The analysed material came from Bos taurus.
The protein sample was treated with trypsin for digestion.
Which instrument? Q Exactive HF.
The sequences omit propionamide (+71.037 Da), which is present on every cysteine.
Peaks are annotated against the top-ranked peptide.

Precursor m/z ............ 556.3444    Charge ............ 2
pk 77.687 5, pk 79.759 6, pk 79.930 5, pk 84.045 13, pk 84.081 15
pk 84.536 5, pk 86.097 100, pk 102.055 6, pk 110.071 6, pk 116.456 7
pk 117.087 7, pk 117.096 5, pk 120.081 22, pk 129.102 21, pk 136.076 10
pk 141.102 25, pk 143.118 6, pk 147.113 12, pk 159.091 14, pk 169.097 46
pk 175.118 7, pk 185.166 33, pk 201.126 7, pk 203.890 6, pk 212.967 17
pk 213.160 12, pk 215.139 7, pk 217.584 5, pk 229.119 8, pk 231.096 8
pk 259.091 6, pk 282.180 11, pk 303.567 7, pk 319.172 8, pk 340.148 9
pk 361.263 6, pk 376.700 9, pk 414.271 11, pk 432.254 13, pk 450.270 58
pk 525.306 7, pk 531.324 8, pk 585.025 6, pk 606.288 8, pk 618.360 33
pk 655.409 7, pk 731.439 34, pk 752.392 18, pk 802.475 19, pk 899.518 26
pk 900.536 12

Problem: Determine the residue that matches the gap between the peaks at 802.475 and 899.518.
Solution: With a residue mass of 97.053, proline (P) matches the gap of 97.043.

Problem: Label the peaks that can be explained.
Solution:
y1 +R 175.118
y3 +GS 319.172
y4 +L 432.254
y5 +V 531.324
y6 +S 618.360
y7 +L 731.439
y8 +A 802.475
y9 +P 899.518
y9++ 450.270
b2 +LV 213.160
a2 185.166
int(PA-CO) 141.102
int(PA) 169.097
int(PAL) 282.180
imm. L/I 86.097

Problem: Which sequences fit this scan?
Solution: LVPALSVLGSR [0.99]

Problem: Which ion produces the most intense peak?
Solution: m/z 86.097 is imm. L/I: the immonium ion of leucine or isoleucine.

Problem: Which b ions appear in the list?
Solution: b2.